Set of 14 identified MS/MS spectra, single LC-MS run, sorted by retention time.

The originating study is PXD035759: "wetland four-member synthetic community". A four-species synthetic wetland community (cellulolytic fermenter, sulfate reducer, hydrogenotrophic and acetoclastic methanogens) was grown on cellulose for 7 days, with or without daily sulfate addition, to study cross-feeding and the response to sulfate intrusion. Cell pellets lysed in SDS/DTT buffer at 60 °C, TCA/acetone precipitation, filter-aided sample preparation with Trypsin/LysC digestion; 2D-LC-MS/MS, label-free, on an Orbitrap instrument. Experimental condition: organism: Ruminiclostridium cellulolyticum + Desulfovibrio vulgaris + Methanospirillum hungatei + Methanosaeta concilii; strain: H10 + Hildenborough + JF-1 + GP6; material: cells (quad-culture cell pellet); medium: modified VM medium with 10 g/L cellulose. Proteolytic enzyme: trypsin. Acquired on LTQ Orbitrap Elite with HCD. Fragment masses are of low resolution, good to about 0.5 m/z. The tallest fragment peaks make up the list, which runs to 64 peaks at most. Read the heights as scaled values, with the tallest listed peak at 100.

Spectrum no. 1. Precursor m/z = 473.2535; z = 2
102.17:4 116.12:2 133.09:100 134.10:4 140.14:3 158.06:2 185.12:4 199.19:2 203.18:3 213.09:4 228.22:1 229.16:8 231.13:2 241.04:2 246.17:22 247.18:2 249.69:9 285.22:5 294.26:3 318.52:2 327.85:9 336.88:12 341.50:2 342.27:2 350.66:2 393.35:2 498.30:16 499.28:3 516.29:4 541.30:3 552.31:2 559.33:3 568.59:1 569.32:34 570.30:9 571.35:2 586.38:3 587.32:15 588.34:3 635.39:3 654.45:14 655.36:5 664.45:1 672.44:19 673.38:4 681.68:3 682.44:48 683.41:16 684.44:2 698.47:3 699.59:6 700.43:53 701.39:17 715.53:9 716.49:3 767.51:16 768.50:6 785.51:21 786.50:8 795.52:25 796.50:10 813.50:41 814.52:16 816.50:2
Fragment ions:
| m/z | ion |
|---|---|
| 133.09 | y1 +N |
| 246.17 | y2 +I |
| 586.38 | y5 +RAI |
| 715.53 | y6 +E |
| 816.50 | y7 +T |
| 231.13 | b2 +ET |
| 516.29 | b4 +ER |
| 587.32 | b5 +A |
| 700.43 | b6 +I |
| 813.50 | b7 +I |
| 116.12 | y1-NH3 |
| 228.22 | y2-H2O |
| 229.16 | y2-NH3 |
| 698.47 | y6-NH3 |
| 213.09 | b2-H2O |
| 498.30 | b4-H2O |
| 569.32 | b5-H2O |
| 682.44 | b6-H2O |
| 795.52 | b7-H2O |
| 102.17 | a1 |
| 203.18 | a2 |
| 559.33 | a5 |
| 672.44 | a6 |
| 785.51 | a7 |
| 588.34 | b5 isotope |
| 701.39 | b6 isotope |
| 716.49 | y6 isotope |
| 814.52 | b7 isotope |
Call: ETERAIIN (confidence 0.99)
Calculated monoisotopic mass: 944.4927 Da; Error: -0.3 ppm; Matched intensity: 72%; From protein: ABC transporter related (Ccel_2909, B8I8A3)

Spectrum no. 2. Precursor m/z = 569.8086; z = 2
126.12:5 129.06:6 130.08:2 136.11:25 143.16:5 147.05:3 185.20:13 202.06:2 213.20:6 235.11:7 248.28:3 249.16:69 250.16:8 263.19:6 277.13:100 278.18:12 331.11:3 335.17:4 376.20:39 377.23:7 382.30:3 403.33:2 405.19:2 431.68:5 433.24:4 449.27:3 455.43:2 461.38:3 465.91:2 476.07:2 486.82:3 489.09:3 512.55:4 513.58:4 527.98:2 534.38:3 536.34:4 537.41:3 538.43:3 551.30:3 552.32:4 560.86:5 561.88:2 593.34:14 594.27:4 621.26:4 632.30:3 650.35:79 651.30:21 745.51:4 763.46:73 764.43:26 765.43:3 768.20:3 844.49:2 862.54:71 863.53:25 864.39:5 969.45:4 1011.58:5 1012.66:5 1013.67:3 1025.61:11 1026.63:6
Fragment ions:
| m/z | ion |
|---|---|
| 147.05 | y1 +K |
| 248.28 | y2 +T |
| 335.17 | y3 +S |
| 449.27 | y4 +N |
| 536.34 | y5 +S |
| 593.34 | y6 +G |
| 650.35 | y7 +G |
| 763.46 | y8 +I |
| 382.30 | y8²⁺ |
| 862.54 | y9 +V |
| 1025.61 | y10 +Y |
| 277.13 | b2 +IY |
| 376.20 | b3 +V |
| 632.30 | y7-H2O |
| 745.51 | y8-H2O |
| 844.49 | y9-H2O |
| 249.16 | a2 |
| 461.38 | a4 |
| 560.86 | prec-H2O²⁺ |
| 136.11 | imm Y |
| 377.23 | b3 isotope |
| 594.27 | y6 isotope |
| 651.30 | y7 isotope |
| 764.43 | y8 isotope |
| 863.53 | y9 isotope |
| 1026.63 | y10 isotope |
Call: IYVIGGSNSTK (confidence 0.99)
Calculated monoisotopic mass: 1137.6030 Da; Error: -0.3 ppm; Matched intensity: 79%; From protein: Kelch repeat-containing protein (Ccel_1097, B8HZV6)

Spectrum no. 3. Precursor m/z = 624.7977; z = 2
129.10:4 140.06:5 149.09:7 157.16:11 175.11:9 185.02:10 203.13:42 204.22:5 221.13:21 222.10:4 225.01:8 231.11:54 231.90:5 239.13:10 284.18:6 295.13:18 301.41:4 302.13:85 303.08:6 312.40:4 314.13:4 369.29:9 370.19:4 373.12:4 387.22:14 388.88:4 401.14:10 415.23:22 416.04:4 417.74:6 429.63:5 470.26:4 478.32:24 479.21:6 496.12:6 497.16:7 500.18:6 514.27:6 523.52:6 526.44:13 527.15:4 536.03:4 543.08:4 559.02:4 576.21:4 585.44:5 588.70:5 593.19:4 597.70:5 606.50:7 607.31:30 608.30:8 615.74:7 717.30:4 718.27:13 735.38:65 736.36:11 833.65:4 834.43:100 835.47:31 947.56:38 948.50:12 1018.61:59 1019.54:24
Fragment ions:
| m/z | ion |
|---|---|
| 175.11 | y1 +R |
| 478.32 | y4 +GMD |
| 607.31 | y5 +E |
| 735.38 | y6 +Q |
| 834.43 | y7 +V |
| 417.74 | y7²⁺ |
| 947.56 | y8 +I |
| 1018.61 | y9 +A |
| 231.11 | b2 +TE |
| 302.13 | b3 +A |
| 415.23 | b4 +I |
| 514.27 | b5 +V |
| 157.16 | y1-H2O |
| 295.13 | y5-H2O²⁺ |
| 717.30 | y6-H2O |
| 718.27 | y6-NH3 |
| 284.18 | b3-H2O |
| 203.13 | a2 |
| 387.22 | a4 |
| 416.04 | b4 isotope |
| 479.21 | y4 isotope |
| 608.30 | y5 isotope |
| 736.36 | y6 isotope |
| 835.47 | y7 isotope |
| 948.50 | y8 isotope |
| 1019.54 | y9 isotope |
Call: TEAIVQEGMDR (confidence 0.99)
Calculated monoisotopic mass: 1247.5816 Da; Error: -0.6 ppm; Matched intensity: 75%; From protein: ABC transporter related (Ccel_1386, B8I1E2)

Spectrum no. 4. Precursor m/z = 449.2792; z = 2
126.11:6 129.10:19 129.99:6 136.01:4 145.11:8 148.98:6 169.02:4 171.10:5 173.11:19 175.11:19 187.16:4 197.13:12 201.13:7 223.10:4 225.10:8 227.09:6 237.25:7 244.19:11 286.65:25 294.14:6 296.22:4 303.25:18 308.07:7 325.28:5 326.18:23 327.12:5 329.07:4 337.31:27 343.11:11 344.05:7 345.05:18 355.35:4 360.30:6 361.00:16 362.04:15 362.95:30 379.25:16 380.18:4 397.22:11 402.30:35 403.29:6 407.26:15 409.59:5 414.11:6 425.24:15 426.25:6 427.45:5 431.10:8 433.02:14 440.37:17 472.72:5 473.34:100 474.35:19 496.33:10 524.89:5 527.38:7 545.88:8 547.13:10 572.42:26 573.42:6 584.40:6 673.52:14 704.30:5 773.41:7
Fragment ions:
| m/z | ion |
|---|---|
| 175.11 | y1 +R |
| 303.25 | y2 +K |
| 402.30 | y3 +V |
| 473.34 | y4 +A |
| 572.42 | y5 +V |
| 286.65 | y5²⁺ |
| 673.52 | y6 +T |
| 337.31 | y6²⁺ |
| 225.10 | b2 +[Gln->pyro-Glu]-QL |
| 326.18 | b3 +T |
| 425.24 | b4 +V |
| 496.33 | b5 +A |
| 407.26 | b4-H2O |
| 197.13 | a2 |
| 397.22 | a4 |
| 440.37 | prec-H2O²⁺ |
| 403.29 | y3 isotope |
| 474.35 | y4 isotope |
| 573.42 | y5 isotope |
Call: [Gln->pyro-Glu]-QLTVAVKR (confidence 0.99)
Calculated monoisotopic mass: 896.5444 Da; Error: -0.6 ppm; Matched intensity: 52%; From protein: Small ribosomal subunit protein bS18 (rpsR, B8I3W8)

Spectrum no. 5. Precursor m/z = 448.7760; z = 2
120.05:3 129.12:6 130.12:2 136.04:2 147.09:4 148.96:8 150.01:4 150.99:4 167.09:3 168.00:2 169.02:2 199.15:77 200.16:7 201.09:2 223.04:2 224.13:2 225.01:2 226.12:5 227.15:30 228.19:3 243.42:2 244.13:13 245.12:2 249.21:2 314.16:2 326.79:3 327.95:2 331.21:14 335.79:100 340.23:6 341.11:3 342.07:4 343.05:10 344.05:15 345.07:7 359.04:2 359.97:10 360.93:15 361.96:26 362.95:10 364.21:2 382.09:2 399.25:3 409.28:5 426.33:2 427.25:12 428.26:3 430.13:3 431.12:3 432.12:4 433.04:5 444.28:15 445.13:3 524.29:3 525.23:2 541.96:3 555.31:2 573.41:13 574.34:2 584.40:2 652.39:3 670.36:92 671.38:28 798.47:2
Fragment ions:
| m/z | ion |
|---|---|
| 147.09 | y1 +K |
| 244.13 | y2 +P |
| 331.21 | y3 +S |
| 444.28 | y4 +I |
| 573.41 | y5 +E |
| 670.36 | y6 +P |
| 335.79 | y6²⁺ |
| 227.15 | b2 +II |
| 129.12 | y1-H2O |
| 226.12 | y2-H2O |
| 314.16 | y3-NH3 |
| 426.33 | y4-H2O |
| 427.25 | y4-NH3 |
| 555.31 | y5-H2O |
| 652.39 | y6-H2O |
| 199.15 | a2 |
| 428.26 | y4-NH3 isotope |
| 445.13 | y4 isotope |
| 574.34 | y5 isotope |
| 671.38 | y6 isotope |
Call: IIPEISPK (confidence 0.99)
Calculated monoisotopic mass: 895.5379 Da; Error: -0.5 ppm; Matched intensity: 68%; From protein: Phosphatidate cytidylyltransferase (Ccel_0448, B8I6D8)

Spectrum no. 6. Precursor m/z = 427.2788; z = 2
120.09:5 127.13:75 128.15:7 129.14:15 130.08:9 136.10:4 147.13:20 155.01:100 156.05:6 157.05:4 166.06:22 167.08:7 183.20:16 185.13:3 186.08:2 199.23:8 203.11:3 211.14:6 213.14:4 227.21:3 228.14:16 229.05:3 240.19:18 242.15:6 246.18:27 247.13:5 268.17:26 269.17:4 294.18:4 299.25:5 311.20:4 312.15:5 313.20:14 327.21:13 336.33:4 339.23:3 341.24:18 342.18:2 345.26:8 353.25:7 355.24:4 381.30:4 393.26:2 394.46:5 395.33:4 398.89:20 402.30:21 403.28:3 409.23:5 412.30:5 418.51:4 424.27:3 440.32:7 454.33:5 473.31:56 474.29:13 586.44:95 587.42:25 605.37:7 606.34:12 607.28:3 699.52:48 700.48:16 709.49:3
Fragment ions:
| m/z | ion |
|---|---|
| 147.13 | y1 +K |
| 246.18 | y2 +V |
| 345.26 | y3 +V |
| 402.30 | y4 +G |
| 473.31 | y5 +A |
| 586.44 | y6 +I |
| 699.52 | y7 +I |
| 398.89 | y8²⁺ +P |
| 155.01 | b2 +GP |
| 268.17 | b3 +I |
| 381.30 | b4 +I |
| 129.14 | y1-H2O |
| 228.14 | y2-H2O |
| 327.21 | y3-H2O |
| 127.13 | a2 |
| 240.19 | a3 |
| 353.25 | a4 |
| 424.27 | a5 |
| 403.28 | y4 isotope |
| 474.29 | y5 isotope |
| 587.42 | y6 isotope |
| 700.48 | y7 isotope |
Call: GPIIAGVVK (confidence 0.99)
Calculated monoisotopic mass: 852.5433 Da; Error: -0.3 ppm; Matched intensity: 71%; From protein: Iron-sulfur cluster carrier protein (Ccel_0628, B8I785)

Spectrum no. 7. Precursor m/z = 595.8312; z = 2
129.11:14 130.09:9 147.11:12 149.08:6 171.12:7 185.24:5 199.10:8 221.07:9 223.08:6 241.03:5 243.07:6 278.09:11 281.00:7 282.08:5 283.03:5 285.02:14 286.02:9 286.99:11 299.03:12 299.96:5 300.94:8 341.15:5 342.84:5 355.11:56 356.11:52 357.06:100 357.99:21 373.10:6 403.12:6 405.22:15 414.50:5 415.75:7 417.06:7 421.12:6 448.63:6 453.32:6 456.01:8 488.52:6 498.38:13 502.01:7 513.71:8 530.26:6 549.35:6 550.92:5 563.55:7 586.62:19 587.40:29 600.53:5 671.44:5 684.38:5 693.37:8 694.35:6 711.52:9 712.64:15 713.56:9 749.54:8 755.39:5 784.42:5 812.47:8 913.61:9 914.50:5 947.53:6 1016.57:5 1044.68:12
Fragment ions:
| m/z | ion |
|---|---|
| 147.11 | y1 +K |
| 278.09 | y2 +M |
| 693.37 | y7 |
| 498.38 | b4 |
| 684.38 | b6 +SV |
| 755.39 | b7 +A |
| 812.47 | b8 +G |
| 913.61 | b9 +T |
| 1044.68 | b10 +M |
| 129.11 | a1 or y1-H2O |
| 914.50 | b9 isotope |
Call: RIIDSVAGTMK (confidence 0.99)
Calculated monoisotopic mass: 1189.6489 Da; Error: -0.9 ppm; Matched intensity: 14%; From protein: cellulase (Ccel_1655, B8I2L3)

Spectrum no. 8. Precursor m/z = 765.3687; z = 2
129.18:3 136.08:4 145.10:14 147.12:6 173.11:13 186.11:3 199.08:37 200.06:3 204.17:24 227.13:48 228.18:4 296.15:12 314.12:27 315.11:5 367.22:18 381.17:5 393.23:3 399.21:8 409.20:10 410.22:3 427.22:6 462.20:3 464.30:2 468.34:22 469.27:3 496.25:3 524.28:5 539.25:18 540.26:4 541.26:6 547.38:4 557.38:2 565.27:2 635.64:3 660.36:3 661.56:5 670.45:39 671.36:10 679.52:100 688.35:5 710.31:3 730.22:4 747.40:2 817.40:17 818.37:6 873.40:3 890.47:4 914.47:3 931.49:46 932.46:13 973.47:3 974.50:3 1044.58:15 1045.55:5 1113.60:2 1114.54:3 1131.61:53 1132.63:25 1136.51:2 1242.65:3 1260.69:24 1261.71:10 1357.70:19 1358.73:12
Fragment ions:
| m/z | ion |
|---|---|
| 147.12 | y1 +K |
| 204.17 | y2 +G |
| 367.22 | y3 +Y |
| 468.34 | y4 +T |
| 539.25 | y5 +A |
| 670.45 | y6 +M |
| 817.40 | y7 +F |
| 409.20 | y7²⁺ |
| 931.49 | y8 +N |
| 1044.58 | y9 +I |
| 1131.61 | y10 +S |
| 1260.69 | y11 +E |
| 1357.70 | y12 +P |
| 679.52 | y12²⁺ |
| 173.11 | b2 +AT |
| 399.21 | b4 +PE |
| 129.18 | y1-H2O |
| 186.11 | y2-H2O |
| 914.47 | y8-NH3 |
| 1113.60 | y10-H2O |
| 1114.54 | y10-NH3 |
| 1242.65 | y11-H2O |
| 381.17 | b4-H2O |
| 973.47 | b9-H2O |
| 145.10 | a2 |
| 136.08 | imm Y |
| 540.26 | y5 isotope |
| 671.36 | y6 isotope |
| 818.37 | y7 isotope |
| 932.46 | y8 isotope |
| 1132.63 | y10 isotope |
| 1261.71 | y11 isotope |
| 1358.73 | y12 isotope |
Call: ATPESINFMATYGK (confidence 0.99)
Calculated monoisotopic mass: 1528.7232 Da; Error: -0.2 ppm; Matched intensity: 72%; From protein: Riboflavin biosynthesis protein RibBA (ribBA, B8I3K8)

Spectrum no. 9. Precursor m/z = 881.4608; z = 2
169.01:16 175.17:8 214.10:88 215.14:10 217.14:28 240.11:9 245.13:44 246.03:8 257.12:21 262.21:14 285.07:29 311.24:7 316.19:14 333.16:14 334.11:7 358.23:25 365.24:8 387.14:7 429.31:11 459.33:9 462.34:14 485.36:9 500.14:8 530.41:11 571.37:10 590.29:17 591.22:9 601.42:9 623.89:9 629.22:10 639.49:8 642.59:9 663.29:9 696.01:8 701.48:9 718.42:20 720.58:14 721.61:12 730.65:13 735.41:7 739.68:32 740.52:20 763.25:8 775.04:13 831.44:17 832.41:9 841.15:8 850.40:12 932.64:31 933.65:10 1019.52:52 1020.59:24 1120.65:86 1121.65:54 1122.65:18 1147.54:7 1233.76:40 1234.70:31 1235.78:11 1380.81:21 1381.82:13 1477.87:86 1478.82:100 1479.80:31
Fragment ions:
| m/z | ion |
|---|---|
| 175.17 | y1 +R |
| 262.21 | y2 +S |
| 333.16 | y3 +A |
| 462.34 | y4 +E |
| 590.29 | y5 +Q |
| 718.42 | y6 +Q |
| 831.44 | y7 +L |
| 932.64 | y8 +T |
| 1019.52 | y9 +S |
| 1120.65 | y10 +T |
| 1233.76 | y11 +I |
| 1380.81 | y12 +F |
| 1477.87 | y13 +P |
| 739.68 | y13²⁺ |
| 775.04 | y14²⁺ +A |
| 214.10 | b3 +AAA |
| 285.07 | b4 +A |
| 642.59 | b7 +PFI |
| 245.13 | y2-NH3 |
| 316.19 | y3-NH3 |
| 701.48 | y6-NH3 |
| 257.12 | a4 |
| 832.41 | y7 isotope |
| 933.65 | y8 isotope |
| 1020.59 | y9 isotope |
| 1121.65 | y10 isotope |
| 1234.70 | y11 isotope |
| 1381.82 | y12 isotope |
Call: AAAAPFITSTLQQEASR (confidence 0.99)
Calculated monoisotopic mass: 1760.9057 Da; Error: +0.8 ppm; Matched intensity: 62%; From protein: DNA topoisomerase 1 (topA, B8I3Q9)

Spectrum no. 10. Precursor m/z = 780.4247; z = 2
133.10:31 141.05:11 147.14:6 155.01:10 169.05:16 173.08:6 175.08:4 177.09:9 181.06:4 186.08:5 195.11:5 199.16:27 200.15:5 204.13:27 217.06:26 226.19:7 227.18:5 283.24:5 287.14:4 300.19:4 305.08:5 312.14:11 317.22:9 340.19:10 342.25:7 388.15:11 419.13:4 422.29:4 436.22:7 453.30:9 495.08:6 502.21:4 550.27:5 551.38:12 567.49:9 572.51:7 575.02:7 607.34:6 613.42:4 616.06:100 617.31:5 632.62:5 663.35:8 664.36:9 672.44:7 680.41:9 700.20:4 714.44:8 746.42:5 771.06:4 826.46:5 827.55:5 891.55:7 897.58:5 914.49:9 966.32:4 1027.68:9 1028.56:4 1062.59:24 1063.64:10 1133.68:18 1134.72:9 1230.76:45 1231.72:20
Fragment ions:
| m/z | ion |
|---|---|
| 147.14 | y1 +K |
| 204.13 | y2 +G |
| 317.22 | y3 +I |
| 388.15 | y4 +A |
| 551.38 | y5 +Y |
| 664.36 | y6 +L |
| 891.55 | y8 +IN |
| 1062.59 | y10 +GN |
| 1133.68 | y11 +A |
| 567.49 | y11²⁺ |
| 1230.76 | y12 +P |
| 616.06 | y12²⁺ |
| 672.44 | y13²⁺ +I |
| 217.06 | b2 +ES |
| 186.08 | y2-H2O |
| 300.19 | y3-NH3 |
| 199.16 | b2-H2O |
| 312.14 | b3-H2O |
| 1063.64 | y10 isotope |
| 1134.72 | y11 isotope |
| 1231.72 | y12 isotope |
Call: ESIPAGNINLYAIGK (confidence 0.99)
Calculated monoisotopic mass: 1558.8355 Da; Error: -0.4 ppm; Matched intensity: 57%; From protein: 5'-Nucleotidase domain protein (Ccel_2519, B8I682)

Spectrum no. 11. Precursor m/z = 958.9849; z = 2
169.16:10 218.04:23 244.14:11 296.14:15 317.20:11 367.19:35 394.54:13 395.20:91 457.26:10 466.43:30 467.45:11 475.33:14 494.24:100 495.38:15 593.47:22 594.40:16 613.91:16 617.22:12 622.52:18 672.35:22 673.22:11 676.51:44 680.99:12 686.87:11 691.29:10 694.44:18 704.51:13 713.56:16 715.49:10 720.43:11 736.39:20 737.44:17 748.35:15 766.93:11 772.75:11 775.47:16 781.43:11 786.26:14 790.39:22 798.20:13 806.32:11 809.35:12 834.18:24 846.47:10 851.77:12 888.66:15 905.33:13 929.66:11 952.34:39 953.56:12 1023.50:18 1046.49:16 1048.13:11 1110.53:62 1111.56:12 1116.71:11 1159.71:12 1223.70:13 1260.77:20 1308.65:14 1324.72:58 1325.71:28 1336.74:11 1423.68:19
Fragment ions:
| m/z | ion |
|---|---|
| 218.04 | y2 +AK |
| 317.20 | y3 +V |
| 475.33 | y5 +TG |
| 736.39 | y7 +NM[Oxidation] |
| 952.34 | y9 +TD |
| 1023.50 | y10 +A |
| 1110.53 | y11 +S |
| 1223.70 | y12 +L |
| 1324.72 | y13 +T |
| 1423.68 | y14 +V |
| 296.14 | b3 +[Gln->pyro-Glu]-QSP |
| 395.20 | b4 +V |
| 494.24 | b5 +V |
| 593.47 | b6 +V |
| 694.44 | b7 +T |
| 457.26 | y5-H2O |
| 676.51 | b7-H2O |
| 790.39 | b8-NH3 |
| 367.19 | a4 |
| 495.38 | b5 isotope |
| 1111.56 | y11 isotope |
| 1325.71 | y13 isotope |
Call: [Gln->pyro-Glu]-QSPVVVTLSATDNM[Oxidation]TGVAK (confidence 0.99)
Calculated monoisotopic mass: 1915.9561 Da; Error: -0.4 ppm; Matched intensity: 54%; From protein: Fibronectin type III domain protein (Ccel_0648, B8I7A5)

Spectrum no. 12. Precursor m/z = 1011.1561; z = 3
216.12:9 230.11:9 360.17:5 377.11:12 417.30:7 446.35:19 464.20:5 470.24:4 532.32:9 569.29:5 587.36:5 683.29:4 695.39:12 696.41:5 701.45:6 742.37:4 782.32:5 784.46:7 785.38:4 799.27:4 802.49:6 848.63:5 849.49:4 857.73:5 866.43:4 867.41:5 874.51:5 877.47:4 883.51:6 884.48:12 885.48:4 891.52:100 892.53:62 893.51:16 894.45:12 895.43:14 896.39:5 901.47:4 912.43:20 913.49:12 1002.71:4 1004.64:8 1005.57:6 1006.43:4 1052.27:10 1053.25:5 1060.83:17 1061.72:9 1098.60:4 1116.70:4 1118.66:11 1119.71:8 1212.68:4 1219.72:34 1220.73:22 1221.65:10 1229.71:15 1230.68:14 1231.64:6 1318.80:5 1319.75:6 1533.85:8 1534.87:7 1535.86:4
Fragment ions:
| m/z | ion |
|---|---|
| 417.30 | y4 |
| 532.32 | y5 +D |
| 695.39 | y6 +Y |
| 891.52 | y8 +PV |
| 1004.64 | y9 +I |
| 1118.66 | y10 +N |
| 1219.72 | y11 +T |
| 1318.80 | y12 +V |
| 1533.85 | y14 +NT |
| 867.41 | y16²⁺ +TV |
| 1060.83 | y20²⁺ |
| 230.11 | b2 +ND |
| 377.11 | b3 +F |
| 464.20 | b4 +S |
| 742.37 | b6 +YD |
| 799.27 | b7 +G |
| 912.43 | b8 +L |
| 874.51 | y8-NH3 |
| 360.17 | b3-NH3 |
| 782.32 | b7-NH3 |
| 895.43 | b8-NH3 |
| 884.48 | a8 |
| 446.35 | y8²⁺ or b4-H2O |
| 696.41 | y6 isotope |
| 892.53 | y8 isotope |
| 896.39 | b8-NH3 isotope |
| 913.49 | b8 isotope |
| 1005.57 | y9 isotope |
| 1220.73 | y11 isotope |
| 1534.87 | y14 isotope |
Call: NDFSYDGLPTTSTVNTVTNIPVYDNGVK (confidence 0.99)
Calculated monoisotopic mass: 3030.4458 Da; Error: +0.2 ppm; Matched intensity: 67%; From protein: Endoglucanase G (celCCG, P37700)

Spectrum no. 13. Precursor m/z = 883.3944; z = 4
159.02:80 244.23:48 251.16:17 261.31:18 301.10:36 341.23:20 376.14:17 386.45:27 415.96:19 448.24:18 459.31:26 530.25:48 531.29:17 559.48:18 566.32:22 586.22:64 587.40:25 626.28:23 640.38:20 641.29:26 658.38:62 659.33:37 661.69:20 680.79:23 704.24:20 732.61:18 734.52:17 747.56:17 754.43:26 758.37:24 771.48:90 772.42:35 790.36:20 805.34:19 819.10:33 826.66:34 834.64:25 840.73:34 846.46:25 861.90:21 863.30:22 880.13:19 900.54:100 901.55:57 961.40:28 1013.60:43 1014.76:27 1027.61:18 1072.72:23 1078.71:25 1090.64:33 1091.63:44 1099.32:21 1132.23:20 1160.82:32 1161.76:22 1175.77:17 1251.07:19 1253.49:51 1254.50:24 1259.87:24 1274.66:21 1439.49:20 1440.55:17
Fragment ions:
| m/z | ion |
|---|---|
| 244.23 | y2 +PK |
| 459.31 | y4 +NT |
| 530.25 | y5 +A |
| 658.38 | y6 +Q |
| 771.48 | y7 +L |
| 386.45 | y7²⁺ |
| 900.54 | y8 +E |
| 1013.60 | y9 +L |
| 1160.82 | y10 +F |
| 1274.66 | y11 +N |
| 586.22 | b6 |
| 846.46 | b8 +PY |
| 961.40 | b9 +D |
| 1253.49 | b11 +EY |
| 1439.49 | b12 +W |
| 1259.87 | b20²⁺ |
| 640.38 | y6-H2O |
| 641.29 | y6-NH3 |
| 754.43 | y7-NH3 |
| 159.02 | imm W |
| 531.29 | y5 isotope |
| 587.40 | b6 isotope |
| 772.42 | y7 isotope |
| 901.55 | y8 isotope |
| 1014.76 | y9 isotope |
| 1161.76 | y10 isotope |
| 1254.50 | b11 isotope |
| 1440.55 | b12 isotope |
Call: IGDQGDPYDEYWNM[Oxidation]NQQWNFLELQANTPK (confidence 0.98)
Calculated monoisotopic mass: 3529.5521 Da; Error: -1.0 ppm; Matched intensity: 57%; From protein: Glucanase (Ccel_0732, B8I7V4)

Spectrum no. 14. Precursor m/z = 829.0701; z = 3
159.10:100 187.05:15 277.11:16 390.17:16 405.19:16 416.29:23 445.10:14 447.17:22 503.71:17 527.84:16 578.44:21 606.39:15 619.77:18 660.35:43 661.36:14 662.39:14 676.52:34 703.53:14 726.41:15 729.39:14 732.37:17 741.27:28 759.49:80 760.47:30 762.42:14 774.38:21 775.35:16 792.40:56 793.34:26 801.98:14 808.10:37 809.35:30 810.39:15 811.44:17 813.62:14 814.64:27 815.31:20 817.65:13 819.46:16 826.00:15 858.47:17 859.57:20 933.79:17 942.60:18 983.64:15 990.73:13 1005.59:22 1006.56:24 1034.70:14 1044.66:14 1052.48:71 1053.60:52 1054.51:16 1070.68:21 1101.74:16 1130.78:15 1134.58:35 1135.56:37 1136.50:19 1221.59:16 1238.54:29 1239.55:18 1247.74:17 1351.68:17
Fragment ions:
| m/z | ion |
|---|---|
| 416.29 | y4 |
| 660.35 | y6 +ED |
| 759.49 | y7 +V |
| 858.47 | y8 +V |
| 1005.59 | y9 +M[Oxidation] |
| 1134.58 | y10 +E |
| 1247.74 | y11 +I |
| 792.40 | b8 |
| 1052.48 | b10 +PY |
| 1238.54 | b11 +W |
| 619.77 | b11²⁺ |
| 1351.68 | b12 +I |
| 676.52 | b12²⁺ |
| 814.64 | b14²⁺ +EM[Oxidation] |
| 774.38 | b8-H2O |
| 159.10 | imm W |
| 661.36 | y6 isotope |
| 760.47 | y7 isotope |
| 793.34 | b8 isotope |
| 1053.60 | b10 isotope |
| 1239.55 | b11 isotope |
Call: TPGATSNYPYWIEM[Oxidation]VVEDGIVK (confidence 0.90)
Calculated monoisotopic mass: 2484.1883 Da; Error: +0.1 ppm; Matched intensity: 49%; From protein: Ig-like, group 2 (Ccel_3406, B8I1Q9)